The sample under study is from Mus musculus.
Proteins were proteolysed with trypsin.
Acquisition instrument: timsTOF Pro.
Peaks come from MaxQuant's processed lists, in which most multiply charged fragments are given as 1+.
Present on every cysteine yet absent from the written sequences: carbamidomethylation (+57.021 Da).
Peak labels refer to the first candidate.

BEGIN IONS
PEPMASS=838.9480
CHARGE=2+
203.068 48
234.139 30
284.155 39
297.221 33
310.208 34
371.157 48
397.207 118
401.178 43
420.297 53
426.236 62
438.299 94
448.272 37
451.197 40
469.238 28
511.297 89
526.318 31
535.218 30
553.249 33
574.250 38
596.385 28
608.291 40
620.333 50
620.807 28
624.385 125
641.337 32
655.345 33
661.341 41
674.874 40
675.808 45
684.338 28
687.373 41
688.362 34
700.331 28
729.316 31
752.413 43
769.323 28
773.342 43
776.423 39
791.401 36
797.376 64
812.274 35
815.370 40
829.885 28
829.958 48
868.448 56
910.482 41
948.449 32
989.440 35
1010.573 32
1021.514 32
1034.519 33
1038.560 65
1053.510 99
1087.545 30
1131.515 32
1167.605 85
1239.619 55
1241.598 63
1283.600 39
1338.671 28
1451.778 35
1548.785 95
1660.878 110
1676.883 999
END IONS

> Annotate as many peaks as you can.
- 397.207: y3
- 752.413: y6
- 1053.510: y9
- 1338.671: y11
- 1548.785: y13
- 624.385: b5
- 1038.560: b9
- 1167.605: b10
- 420.297: b4-H2O
- 1676.883: parent

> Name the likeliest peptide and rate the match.
KPLVWGEDLELYSK
Posterior probability: 0.99

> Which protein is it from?
Ciliogenesis-associated TTC17-interacting protein (Catip, B9EKE5), residues 276 to 289.

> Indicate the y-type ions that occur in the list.
y3, y6, y9, y11 and y13.

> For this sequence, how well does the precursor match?
-0.4 ppm, based on a calculated m/z of 838.9483.

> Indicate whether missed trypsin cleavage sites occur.
No, none.